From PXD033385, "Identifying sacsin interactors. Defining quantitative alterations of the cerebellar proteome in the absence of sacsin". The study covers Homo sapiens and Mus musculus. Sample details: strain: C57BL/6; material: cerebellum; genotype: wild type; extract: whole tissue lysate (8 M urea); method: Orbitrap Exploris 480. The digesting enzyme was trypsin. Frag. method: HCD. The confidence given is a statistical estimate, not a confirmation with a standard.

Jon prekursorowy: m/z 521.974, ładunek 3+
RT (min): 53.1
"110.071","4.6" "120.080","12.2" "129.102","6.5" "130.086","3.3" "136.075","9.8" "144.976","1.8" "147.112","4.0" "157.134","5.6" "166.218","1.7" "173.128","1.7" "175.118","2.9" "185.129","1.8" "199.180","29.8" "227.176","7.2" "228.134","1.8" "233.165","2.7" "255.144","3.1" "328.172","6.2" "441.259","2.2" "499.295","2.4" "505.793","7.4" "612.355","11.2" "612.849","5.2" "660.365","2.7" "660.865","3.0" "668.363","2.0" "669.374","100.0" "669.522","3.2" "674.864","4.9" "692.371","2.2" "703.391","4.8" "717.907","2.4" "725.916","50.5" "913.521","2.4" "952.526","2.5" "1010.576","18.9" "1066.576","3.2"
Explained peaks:
| m/z | ion |
|---|---|
| 120.080 | Imm-F |
| 175.118 | y1 |
| 199.180 | a2 |
| 227.176 | b2 |
| 228.134 | internal LN |
| 255.144 | y2-NH3 |
| 328.172 | internal NGR |
| 441.259 | internal LNGR |
| 499.295 | y4 |
| 505.793 | y9(2+) |
| 612.355 | y11(2+) |
| 660.865 | y12-NH3(2+) |
| 669.374 | y12(2+) |
| 703.391 | y6 |
| 725.916 | y13(2+) |
| 913.521 | y8 |
| 1010.576 | y9 |
Peptide matches:
1) ILNGRPPLGFLNPR, 99%
Modified residues: none
Molecular formula: C72H118N22O17
Monoisotopic mass: 1562.9045 Da
Cleavages seen: 8 of 13
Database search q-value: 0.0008
Stretches of unproven order: G4-R5, P7-L8, G9-F10, L11-P13